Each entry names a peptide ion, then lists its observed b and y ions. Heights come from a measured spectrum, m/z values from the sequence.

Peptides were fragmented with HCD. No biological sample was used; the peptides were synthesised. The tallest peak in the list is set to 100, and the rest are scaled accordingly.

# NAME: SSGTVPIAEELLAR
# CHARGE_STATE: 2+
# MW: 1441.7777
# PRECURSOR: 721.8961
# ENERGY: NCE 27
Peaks
175.071;2% [b2]
175.119;1% [y1]
232.093;1% [b3]
246.156;2% [y2]
333.140;17% [b4]
359.240;1% [y3]
432.209;20% [b5]
472.324;2% [y4]
506.295;32% [y9^2]
555.830;5% [y10^2]
601.367;2% [y5]
713.383;2% [b8]
730.409;3% [y6]
801.446;7% [y7]
914.531;2% [y8]
1011.583;100% [y9]
1110.652;4% [y10]

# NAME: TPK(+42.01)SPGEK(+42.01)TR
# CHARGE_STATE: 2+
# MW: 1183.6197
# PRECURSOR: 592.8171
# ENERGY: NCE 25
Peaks
175.119;2% [y1]
199.108;9% [b2]
365.198;7% [y6^2]
369.213;21% [b3]
446.272;5% [y3]
456.245;43% [b4]
493.767;32% [y8^2]
542.293;89% [y9^2]
575.315;6% [y4]
632.336;5% [y5]
729.389;100% [y6]
816.421;75% [y7]
909.468;2% [b8]
986.527;23% [y8]

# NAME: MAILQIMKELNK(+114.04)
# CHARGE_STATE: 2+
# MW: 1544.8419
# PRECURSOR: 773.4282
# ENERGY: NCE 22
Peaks
203.085;19% [b2]
261.156;77% [y1]
316.169;48% [b3]
375.199;86% [y2]
429.253;21% [b4]
488.283;26% [y3]
557.312;34% [b5]
615.847;26% [y9^2]
670.396;34% [b6]
672.389;34% [y10^2]
745.420;44% [y5]
801.436;16% [b7]
876.461;78% [y6]
989.545;52% [y7]
1058.574;20% [b9]
1117.603;55% [y8]
1171.658;100% [b10]
1230.688;22% [y9]
1285.701;65% [b11]

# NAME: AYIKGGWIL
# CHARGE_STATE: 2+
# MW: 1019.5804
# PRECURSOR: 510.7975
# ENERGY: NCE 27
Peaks
132.102;55% [y1]
235.108;20% [b2]
245.186;13% [y2]
348.192;4% [b3]
388.708;4% [b7^2]
445.250;2% [b8^2]
476.287;2% [b4]
590.330;3% [b6]
673.403;15% [y6]
776.409;100% [b7]
786.487;43% [y7]
889.493;55% [b8]
949.551;2% [y8]

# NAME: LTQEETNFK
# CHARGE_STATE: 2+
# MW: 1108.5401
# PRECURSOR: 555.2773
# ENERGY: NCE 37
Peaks
147.113;37% [y1]
215.139;42% [b2]
294.181;78% [y2]
343.198;1% [b3]
408.224;61% [y3]
448.211;3% [y7^2]
498.735;2% [y8^2]
509.272;91% [y4]
638.314;70% [y5]
767.357;100% [y6]
816.373;1% [b7]
895.416;36% [y7]
996.463;31% [y8]

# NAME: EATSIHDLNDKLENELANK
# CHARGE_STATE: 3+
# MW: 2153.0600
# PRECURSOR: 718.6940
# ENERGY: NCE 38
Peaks
147.113;55% [y1]
201.087;53% [b2]
261.156;100% [y2]
302.135;8% [b3]
332.193;78% [y3]
389.167;8% [b4]
445.277;35% [y4]
574.320;9% [y5]
639.310;22% [b6]
688.362;34% [y6]
754.337;9% [b7]
758.386;7% [y13^2]
817.405;56% [y7]
826.916;20% [y14^2]
867.421;7% [b8]
930.489;44% [y8]
981.464;9% [b9]
1058.584;10% [y9]
1096.491;31% [b10]
1173.611;7% [y10]

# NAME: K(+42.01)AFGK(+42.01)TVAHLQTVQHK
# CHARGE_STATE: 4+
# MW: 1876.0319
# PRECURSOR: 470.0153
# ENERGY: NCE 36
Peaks
147.113;48% [y1]
242.150;100% [b2]
284.172;39% [y2]
359.200;6% [b6^2]
389.218;80% [b3]
412.230;10% [y3]
446.240;26% [b4]
495.778;19% [y8^2]
511.299;11% [y4]
531.296;37% [y9^2]
580.830;26% [y10^2]
612.346;32% [y5]
616.345;7% [b5]
631.354;26% [y11^2]
740.405;32% [y6]
853.489;48% [y7]

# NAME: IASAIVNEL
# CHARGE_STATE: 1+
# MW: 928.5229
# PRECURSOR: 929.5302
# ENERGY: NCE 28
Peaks
185.128;6% [b2]
261.145;5% [y2]
272.160;24% [b3]
343.198;100% [b4]
375.187;13% [y3]
456.282;64% [b5]
474.256;15% [y4]
555.350;29% [b6]
587.340;7% [y5]
658.377;2% [y6]
669.393;12% [b7]
745.409;2% [y7]
798.436;28% [b8]